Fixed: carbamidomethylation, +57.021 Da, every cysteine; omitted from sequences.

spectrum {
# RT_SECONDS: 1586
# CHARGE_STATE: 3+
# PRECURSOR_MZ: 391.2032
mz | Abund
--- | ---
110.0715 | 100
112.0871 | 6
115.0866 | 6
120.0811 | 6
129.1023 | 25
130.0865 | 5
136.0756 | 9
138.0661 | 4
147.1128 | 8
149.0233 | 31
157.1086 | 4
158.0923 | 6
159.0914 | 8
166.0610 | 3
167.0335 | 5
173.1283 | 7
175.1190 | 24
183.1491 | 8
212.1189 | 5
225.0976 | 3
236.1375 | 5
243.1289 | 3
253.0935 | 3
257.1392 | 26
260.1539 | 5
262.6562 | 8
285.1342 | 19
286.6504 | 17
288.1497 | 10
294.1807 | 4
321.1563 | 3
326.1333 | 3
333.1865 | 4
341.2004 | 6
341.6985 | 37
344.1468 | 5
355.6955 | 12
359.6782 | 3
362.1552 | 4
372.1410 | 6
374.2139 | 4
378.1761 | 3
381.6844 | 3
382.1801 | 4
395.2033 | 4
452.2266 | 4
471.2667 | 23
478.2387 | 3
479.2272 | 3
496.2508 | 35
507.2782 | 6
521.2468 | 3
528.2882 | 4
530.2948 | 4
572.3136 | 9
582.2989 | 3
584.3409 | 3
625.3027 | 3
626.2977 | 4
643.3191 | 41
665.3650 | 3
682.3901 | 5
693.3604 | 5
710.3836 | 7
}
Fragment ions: 175.1190 y1, 374.2139 y3, 471.2667 y4, 236.1375 y4++, 225.0976 b2, 362.1552 b3, 286.6504 b5++, 157.1086 y1-H2O, 158.0923 y1-NH3, 582.2989 y5-H2O, 344.1468 b3-H2O, 110.0715 immonium H, 112.0871 immonium R-NH3
Match: HSHPLT[Formyl]PAQR
Confidence in the match: uncertain, 40%
Alternative assignments: [Formyl]-HSHPLTPAQR - outside chance, 10%; other - uncertain, 50%
Same sequence; the site is what is uncertain.

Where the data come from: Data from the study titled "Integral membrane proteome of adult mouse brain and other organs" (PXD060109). Sample organism: Mus musculus. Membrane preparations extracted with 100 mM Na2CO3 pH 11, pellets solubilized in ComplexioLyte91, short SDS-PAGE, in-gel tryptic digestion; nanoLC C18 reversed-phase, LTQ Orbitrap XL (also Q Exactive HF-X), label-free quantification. Sample conditions: genotype: wild type; material: kidney; extract: integral membrane fraction (carbonate-extracted); time: adult. Protease for the digest: trypsin.